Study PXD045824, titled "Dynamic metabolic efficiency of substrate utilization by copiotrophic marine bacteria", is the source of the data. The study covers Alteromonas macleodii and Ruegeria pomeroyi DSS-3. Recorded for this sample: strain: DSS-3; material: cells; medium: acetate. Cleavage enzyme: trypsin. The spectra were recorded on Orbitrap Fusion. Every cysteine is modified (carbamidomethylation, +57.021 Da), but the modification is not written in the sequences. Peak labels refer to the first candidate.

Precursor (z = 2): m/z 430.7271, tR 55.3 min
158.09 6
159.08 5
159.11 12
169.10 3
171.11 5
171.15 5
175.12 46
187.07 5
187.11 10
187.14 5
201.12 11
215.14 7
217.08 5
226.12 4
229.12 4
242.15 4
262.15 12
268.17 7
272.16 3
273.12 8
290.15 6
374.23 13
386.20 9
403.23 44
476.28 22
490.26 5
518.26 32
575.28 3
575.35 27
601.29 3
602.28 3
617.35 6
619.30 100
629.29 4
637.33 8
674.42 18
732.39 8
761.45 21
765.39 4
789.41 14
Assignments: 175.12 is y1 +R, 290.15 is y2 +D, 403.23 is y3 +L, 518.26 is y4 +D, 619.30 is y5 +T, 732.39 is y6 +I, 789.41 is y7 +G, 242.15 is b3 +AGI, 158.09 is y1-NH3, 273.12 is y2-NH3, 386.20 is y3-NH3, 601.29 is y5-H2O, 602.28 is y5-NH3, 171.11 is internal GI, 187.14 is internal IT-CO, 201.12 is internal DL-CO, 215.14 is internal IT, 217.08 is internal TD, 229.12 is internal DL, 272.16 is internal GIT
Rank 1: AGITDLDR [confident, 99%]
Mods: none | Elemental formula: C35H61N11O14 | Error: -0.3 ppm | Bond coverage: 7 of 7 | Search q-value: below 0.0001 | Neutral mass: 859.440 Da
Probably co-isolated: VSVVSTIR, 2+, precursor 430.76. Ions: 187.11 is b2, 476.28 is y4, 575.35 is y5, 674.42 is y6, 761.45 is y7